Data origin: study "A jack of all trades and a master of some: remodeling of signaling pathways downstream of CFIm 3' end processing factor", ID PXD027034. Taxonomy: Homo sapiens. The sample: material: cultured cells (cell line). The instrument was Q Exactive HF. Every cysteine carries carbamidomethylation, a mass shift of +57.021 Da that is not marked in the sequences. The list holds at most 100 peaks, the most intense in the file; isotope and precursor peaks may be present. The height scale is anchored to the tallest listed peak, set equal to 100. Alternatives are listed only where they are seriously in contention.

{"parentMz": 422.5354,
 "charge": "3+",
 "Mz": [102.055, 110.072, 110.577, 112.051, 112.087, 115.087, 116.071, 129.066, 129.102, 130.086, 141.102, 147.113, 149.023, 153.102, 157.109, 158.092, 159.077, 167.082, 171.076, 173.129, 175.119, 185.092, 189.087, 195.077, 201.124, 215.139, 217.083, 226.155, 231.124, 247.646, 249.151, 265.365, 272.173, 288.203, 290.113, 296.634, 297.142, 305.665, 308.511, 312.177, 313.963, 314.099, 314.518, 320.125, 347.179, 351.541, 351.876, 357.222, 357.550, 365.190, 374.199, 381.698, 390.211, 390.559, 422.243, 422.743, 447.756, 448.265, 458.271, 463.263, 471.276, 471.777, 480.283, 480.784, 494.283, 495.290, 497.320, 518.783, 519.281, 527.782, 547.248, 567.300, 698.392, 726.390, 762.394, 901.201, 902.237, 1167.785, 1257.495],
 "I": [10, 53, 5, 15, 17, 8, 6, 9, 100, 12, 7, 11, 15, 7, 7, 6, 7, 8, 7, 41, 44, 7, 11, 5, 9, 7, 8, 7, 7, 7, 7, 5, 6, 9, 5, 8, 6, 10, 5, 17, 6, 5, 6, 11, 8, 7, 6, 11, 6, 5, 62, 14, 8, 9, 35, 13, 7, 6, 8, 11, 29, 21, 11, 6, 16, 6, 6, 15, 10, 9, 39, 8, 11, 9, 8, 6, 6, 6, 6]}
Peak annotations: imm(H) 110.072 | y1 175.119 | imm(R-NH3) 112.087 | y4-H3PO4 494.283 | b4-H3PO4 463.263 | y3-H3PO4 357.222 | y2 288.203 | b3 2+ 217.083 | y4 2+ 296.634 | y4-H3PO4 2+ 247.646 | y1-H2O 157.109 | y4-H3PO4 isotope 495.290 | y1-NH3 158.092
First choice: KHS[Phospho]KIHS[Phospho]IR 99%
Mods: phosphorylation on S3 and phosphorylation on S7 | Formula: C48H86N18O18P2 | Precursor error: +0.1 ppm | Explained intensity: 20% | Backbone bonds with an ion: 4 of 8 | Residues the ladder does not order: K1-S3, K4-I5, H6-S7